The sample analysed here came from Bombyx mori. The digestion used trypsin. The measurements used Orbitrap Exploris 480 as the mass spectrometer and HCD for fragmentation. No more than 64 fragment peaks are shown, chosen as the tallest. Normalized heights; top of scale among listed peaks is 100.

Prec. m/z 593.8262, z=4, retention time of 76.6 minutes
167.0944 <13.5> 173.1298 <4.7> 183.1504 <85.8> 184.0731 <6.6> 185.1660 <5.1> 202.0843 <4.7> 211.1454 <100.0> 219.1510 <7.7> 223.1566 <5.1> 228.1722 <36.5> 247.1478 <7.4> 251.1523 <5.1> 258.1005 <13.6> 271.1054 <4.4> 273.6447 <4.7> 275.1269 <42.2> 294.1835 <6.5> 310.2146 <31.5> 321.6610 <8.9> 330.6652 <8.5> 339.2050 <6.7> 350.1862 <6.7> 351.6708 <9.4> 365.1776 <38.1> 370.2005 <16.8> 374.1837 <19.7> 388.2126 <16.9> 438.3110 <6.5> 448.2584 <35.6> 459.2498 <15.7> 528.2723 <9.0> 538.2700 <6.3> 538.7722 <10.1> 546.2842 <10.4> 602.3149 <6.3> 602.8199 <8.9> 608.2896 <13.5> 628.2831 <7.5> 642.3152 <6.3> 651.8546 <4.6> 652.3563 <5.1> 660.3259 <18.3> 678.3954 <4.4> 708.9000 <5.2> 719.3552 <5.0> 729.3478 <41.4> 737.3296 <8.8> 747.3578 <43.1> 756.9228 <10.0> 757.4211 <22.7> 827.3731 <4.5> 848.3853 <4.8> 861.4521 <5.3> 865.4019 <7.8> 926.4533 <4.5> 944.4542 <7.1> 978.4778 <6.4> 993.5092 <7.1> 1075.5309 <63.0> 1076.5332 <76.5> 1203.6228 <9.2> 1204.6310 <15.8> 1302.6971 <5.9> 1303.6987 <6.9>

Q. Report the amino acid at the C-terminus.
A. That is lysine (K).

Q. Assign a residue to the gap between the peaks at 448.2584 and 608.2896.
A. It works out to 160.0312, which fits cysteine (C) with carbamidomethylation (residue mass 160.0306).

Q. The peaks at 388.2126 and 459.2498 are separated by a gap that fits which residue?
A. The separation is 71.0372, consistent with alanine (A) at residue mass 71.0371.

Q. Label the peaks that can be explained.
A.
y2	294.1835
y4	448.2584
y5	608.2896
y6	737.3296
y8	978.4778
y9	1075.5309
y9^2	538.2700
y10	1203.6228
y10^2	602.3149
y11	1302.6971
y11^2	651.8546
y13^2	756.9228
b2	275.1269
b3	388.2126
b4	459.2498
b5	546.2842
b5^2	273.6447
b6	660.3259
b6^2	330.6652
b7	747.3578
b7^2	374.1837
b3-18	370.2005
b5-18	528.2723
b6-18	642.3152
b6-18^2	321.6610
b7-18	729.3478
b7-18^2	365.1776
int LP-28	183.1504
int SN-18	184.0731
int SN	202.0843
int LP	211.1454
int HI-28	223.1566
int VK	228.1722
int HI	251.1523
int PIV	310.2146
int PLQ	339.2050
int PIVK	438.3110
int PLQEC[Carbamidomethyl]	628.2831
y10^2 13C	602.8199
y11^2 13C	652.3563
y9 13C	1076.5332
y11 13C	1303.6987

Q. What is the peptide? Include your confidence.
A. HHIASNSLPIVKPLQEC[Carbamidomethyl]PGFK
Chance of being right: 0.90
Competing matches: none close

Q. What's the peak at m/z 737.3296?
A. At m/z 737.3296 the ion is y6, which denotes the last 6 residues (ECPGFK), charge 1+.

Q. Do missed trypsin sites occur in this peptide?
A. No.